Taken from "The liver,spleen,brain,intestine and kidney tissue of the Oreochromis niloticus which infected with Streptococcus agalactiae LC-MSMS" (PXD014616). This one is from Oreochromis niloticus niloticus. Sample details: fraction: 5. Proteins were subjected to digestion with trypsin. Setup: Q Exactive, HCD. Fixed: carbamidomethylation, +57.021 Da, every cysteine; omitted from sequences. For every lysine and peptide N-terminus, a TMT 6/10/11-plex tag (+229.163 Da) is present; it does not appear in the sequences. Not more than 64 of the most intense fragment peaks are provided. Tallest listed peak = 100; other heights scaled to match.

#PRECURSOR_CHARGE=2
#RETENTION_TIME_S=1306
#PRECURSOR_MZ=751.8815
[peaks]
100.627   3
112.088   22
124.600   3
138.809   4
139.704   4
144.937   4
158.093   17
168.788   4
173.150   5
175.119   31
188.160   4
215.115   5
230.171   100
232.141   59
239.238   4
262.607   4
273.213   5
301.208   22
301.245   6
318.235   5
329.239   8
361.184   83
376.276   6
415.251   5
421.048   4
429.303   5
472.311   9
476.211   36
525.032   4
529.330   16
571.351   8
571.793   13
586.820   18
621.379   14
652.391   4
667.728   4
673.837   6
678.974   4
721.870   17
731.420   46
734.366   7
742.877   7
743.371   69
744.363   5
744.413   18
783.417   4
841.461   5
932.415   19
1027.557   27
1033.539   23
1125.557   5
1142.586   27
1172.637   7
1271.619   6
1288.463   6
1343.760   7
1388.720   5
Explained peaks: y1 +R (175.119), y2 +G (232.141), y3 +E (361.184), y4 +D (476.211), y8 (932.415), b1 +A (301.208), b2 +N (415.251), b3 +R (571.351), b7 (1027.557), b8 +D (1142.586), b8^2 (571.793), b9 +E (1271.619), y1-NH3 (158.093), y2-NH3 (215.115), b8-NH3 (1125.557), a1 (273.213), precursor-H2O^2 (742.877), precursor-NH3^2 (743.371), Imm-R-NH3 (112.088), intact tag (230.171)
Match: ANRPMLDDEGR, probability 99%
Modifications: only the fixed ones
Formula: C58[13C]4H104N19[15N]O21S
Calculated monoisotopic mass: 1501.7510 Da
Error: -1.7 ppm
Protein's organism: Oreochromis niloticus
Precursor neutral mass: 1501.748 Da
Order not fixed by the main ion series: P4-D7